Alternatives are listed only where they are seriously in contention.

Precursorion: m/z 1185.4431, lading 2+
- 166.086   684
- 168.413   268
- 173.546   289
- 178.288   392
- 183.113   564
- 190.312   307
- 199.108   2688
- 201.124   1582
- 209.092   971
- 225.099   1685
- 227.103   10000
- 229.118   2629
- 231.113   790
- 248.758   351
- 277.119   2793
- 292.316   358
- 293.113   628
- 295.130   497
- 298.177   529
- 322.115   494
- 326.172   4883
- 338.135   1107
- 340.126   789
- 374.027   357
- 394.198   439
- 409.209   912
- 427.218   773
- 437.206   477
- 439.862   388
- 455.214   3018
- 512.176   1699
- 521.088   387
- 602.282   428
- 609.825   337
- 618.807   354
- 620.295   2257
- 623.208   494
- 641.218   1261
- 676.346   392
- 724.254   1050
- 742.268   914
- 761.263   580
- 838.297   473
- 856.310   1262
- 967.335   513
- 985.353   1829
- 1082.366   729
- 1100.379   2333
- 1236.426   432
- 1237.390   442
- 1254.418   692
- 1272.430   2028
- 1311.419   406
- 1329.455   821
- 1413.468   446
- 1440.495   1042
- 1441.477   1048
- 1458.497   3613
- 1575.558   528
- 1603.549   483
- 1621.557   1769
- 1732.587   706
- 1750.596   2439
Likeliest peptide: SHDGDETNEDGDGEYEPEVEF
Confidence in the match: 0.99
Protein: Nuclear Pore complex Protein (npp-9, Q86G90)
Residues: 730-750
Order not shown by the fragments: S1-H2, G4-D5, G11-D12, P17-E18
Matched peaks:
- 166.086   684 "y1"
- 168.413   268 "?"
- 173.546   289 "?"
- 178.288   392 "?"
- 183.113   564 "?"
- 190.312   307 "?"
- 199.108   2688 "int. EP-CO"
- 201.124   1582 "int. EV-CO"
- 209.092   971 "int. EP-H2O"
- 225.099   1685 "b2"
- 227.103   10000 "int. EP"
- 229.118   2629 "int. EV"
- 231.113   790 "?"
- 248.758   351 "?"
- 277.119   2793 "y2-H2O"
- 292.316   358 "?"
- 293.113   628 "int. EY"
- 295.130   497 "y2"
- 298.177   529 "?"
- 322.115   494 "b3-H2O"
- 326.172   4883 "int. PEV"
- 338.135   1107 "?"
- 340.126   789 "b3"
- 374.027   357 "?"
- 394.198   439 "y3"
- 409.209   912 "?"
- 427.218   773 "?"
- 437.206   477 "?"
- 439.862   388 "?"
- 455.214   3018 "int. EPEV"
- 512.176   1699 "b5"
- 521.088   387 "?"
- 602.282   428 "y5-H2O"
- 609.825   337 "?"
- 618.807   354 "?"
- 620.295   2257 "y5"
- 623.208   494 "b6-H2O"
- 641.218   1261 "b6"
- 676.346   392 "?"
- 724.254   1050 "b7-H2O"
- 742.268   914 "b7"
- 761.263   580 "?"
- 838.297   473 "b8-H2O"
- 856.310   1262 "b8"
- 967.335   513 "b9-H2O"
- 985.353   1829 "b9"
- 1082.366   729 "b10-H2O"
- 1100.379   2333 "b10"
- 1236.426   432 "?"
- 1237.390   442 "?"
- 1254.418   692 "b12-H2O"
- 1272.430   2028 "b12"
- 1311.419   406 "?"
- 1329.455   821 "b13"
- 1413.468   446 "?"
- 1440.495   1042 "b14-H2O"
- 1441.477   1048 "b14-NH3"
- 1458.497   3613 "b14"
- 1575.558   528 "?"
- 1603.549   483 "b15-H2O"
- 1621.557   1769 "b15"
- 1732.587   706 "b16-H2O"
- 1750.596   2439 "b16"

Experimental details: The material is from Caenorhabditis elegans. Recorded for this sample: strain: syp-4::ha(ie29); gfp::cosa-1(meIs8); genotype: HA-tagged SYP-4, GFP-tagged COSA-1; material: meiotic nuclei from germline; time: young adult (48 hours after L1); medium: peptone-enriched nematode growth medium with E. coli OP50; treatment: bait: anti-HA antibody (SYP-4::HA); extract: anti-HA immunoprecipitation, in-gel digestion. Enzyme: chymotrypsin.